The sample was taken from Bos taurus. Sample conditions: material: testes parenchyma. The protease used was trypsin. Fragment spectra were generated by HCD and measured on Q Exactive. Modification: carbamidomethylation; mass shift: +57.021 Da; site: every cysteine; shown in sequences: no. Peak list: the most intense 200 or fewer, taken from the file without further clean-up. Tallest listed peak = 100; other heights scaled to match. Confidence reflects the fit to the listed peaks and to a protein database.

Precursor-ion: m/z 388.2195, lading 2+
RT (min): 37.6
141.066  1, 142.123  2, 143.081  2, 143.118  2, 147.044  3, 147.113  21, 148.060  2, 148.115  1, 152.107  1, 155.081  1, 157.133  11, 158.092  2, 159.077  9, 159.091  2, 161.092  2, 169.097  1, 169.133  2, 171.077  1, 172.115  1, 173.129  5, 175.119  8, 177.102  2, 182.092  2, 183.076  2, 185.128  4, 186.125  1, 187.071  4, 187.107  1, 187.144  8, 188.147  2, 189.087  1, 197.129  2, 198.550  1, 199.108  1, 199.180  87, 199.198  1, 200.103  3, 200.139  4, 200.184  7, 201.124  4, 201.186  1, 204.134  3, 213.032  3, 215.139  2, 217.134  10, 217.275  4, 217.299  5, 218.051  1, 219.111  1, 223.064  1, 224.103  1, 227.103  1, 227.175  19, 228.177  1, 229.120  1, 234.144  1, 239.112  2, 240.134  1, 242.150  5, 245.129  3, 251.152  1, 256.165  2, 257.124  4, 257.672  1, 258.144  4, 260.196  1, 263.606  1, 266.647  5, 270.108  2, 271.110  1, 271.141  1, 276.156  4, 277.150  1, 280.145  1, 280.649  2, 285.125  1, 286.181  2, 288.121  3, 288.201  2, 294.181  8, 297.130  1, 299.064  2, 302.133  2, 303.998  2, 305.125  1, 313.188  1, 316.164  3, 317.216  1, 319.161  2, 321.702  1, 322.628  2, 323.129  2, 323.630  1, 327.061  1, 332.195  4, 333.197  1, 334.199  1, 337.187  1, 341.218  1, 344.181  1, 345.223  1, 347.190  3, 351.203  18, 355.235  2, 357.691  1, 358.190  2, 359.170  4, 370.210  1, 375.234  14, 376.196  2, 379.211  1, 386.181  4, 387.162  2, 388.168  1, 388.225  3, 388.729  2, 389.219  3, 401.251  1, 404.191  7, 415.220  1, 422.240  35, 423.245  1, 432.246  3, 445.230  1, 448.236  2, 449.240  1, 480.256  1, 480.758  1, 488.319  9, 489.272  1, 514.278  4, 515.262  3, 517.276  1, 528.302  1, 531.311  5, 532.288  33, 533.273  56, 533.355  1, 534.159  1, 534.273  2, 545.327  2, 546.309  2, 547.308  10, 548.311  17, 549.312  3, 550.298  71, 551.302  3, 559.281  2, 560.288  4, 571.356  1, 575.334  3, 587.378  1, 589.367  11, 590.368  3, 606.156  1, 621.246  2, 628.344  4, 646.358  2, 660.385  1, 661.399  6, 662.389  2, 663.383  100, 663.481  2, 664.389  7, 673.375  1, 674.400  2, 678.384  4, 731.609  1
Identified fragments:
ion	m/z
y3+	375.234
y5+	589.367
y4+	488.319
a2+	159.077
y1+	175.119
b2+	187.071
y5+ M+1	590.368
b3+	288.121
y5-H2O++	286.181
b3-H2O+	270.108
y2+	288.201
y1-NH3+	158.092
y6-H2O++	321.702
precursor-H2O++	379.211
y5-H2O+	571.356
Candidate: DATLSLR
Certainty: probable, 90%
Runners-up: -
Mods: none | Chemical formula: C32H58N10O12 | Monoisotopic mass: 774.4236 Da | Matched intensity: 8% | Bond coverage: 5 of 6 | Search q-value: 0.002 | Stretches of unproven order: D1-A2
Apparently also in the isolation window: ILQAGFK, charge 2, m/z 388.74; its peaks: y1+ 147.113, b2+ 227.175, y2+ 294.181, y3+ 351.203, b3+ 355.235, y4+ 422.240, y5+ 550.298, y6+ 663.383